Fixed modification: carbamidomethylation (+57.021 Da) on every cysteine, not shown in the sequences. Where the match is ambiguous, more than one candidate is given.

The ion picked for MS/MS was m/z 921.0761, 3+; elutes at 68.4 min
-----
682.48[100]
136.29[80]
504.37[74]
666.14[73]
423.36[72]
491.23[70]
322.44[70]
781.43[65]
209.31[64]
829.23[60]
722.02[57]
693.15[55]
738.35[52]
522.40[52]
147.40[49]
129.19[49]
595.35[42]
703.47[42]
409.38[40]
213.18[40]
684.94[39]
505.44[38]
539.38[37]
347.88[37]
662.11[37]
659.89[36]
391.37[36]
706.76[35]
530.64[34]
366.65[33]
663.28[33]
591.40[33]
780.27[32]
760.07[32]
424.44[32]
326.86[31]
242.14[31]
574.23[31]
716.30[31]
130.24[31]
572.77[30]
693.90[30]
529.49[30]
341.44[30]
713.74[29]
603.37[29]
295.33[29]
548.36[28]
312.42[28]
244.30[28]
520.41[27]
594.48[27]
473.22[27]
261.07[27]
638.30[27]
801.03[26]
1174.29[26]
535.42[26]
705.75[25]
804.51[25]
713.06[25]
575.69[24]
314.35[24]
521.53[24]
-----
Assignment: AHLSICFPDYDGPNTYEDAGN[+0.9840]YIK (fairly confident)
Modifications: deamidation on N21
Precursor error: +1.8 ppm
Intensity explained: 33%
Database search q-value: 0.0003
Organism: Mus musculus
Residues whose order the peaks leave open: A1-H2, F7-D11, G12-E17, D18-A19, G20-N21, Y22-I23
Peak labels:
- 129.19: y1-18
- 136.29: Imm-Y
- 147.40: y1
- 209.31: b2
- 322.44: b3
- 391.37: y7(2+) or b4-18
- 409.38: b4
- 423.36: y3
- 520.41: y4-18
- 522.40: b5
- 595.35: y5
- 682.48: b6
- 713.06: y13-18(2+)
- 722.02: y13(2+)
- 781.43: y7

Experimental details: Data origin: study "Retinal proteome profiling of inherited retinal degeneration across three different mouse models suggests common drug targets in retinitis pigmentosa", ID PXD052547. Taxon: Mus musculus. The study profiles the retinal proteome of three inherited retinal degeneration mouse models (rd10, RhoP23H/WT and Rpe65 knockout) against age- and sex-matched wild-type mice to find shared disease pathways and drug targets in retinitis pigmentosa. Cohorts were raised at two institutions and measured in three facilities with data-dependent or data-independent acquisition. The runs here are P23H heterozygous retinas from one data-dependent acquisition cohort. The sample: material: retina; genotype: RhoP23H/WT heterozygous; health: retinitis pigmentosa model (autosomal dominant). The protein sample was treated with trypsin for digestion. Acquisition: HCD on Orbitrap Fusion Lumos. The fragment scans are low resolution (about ±0.5 m/z).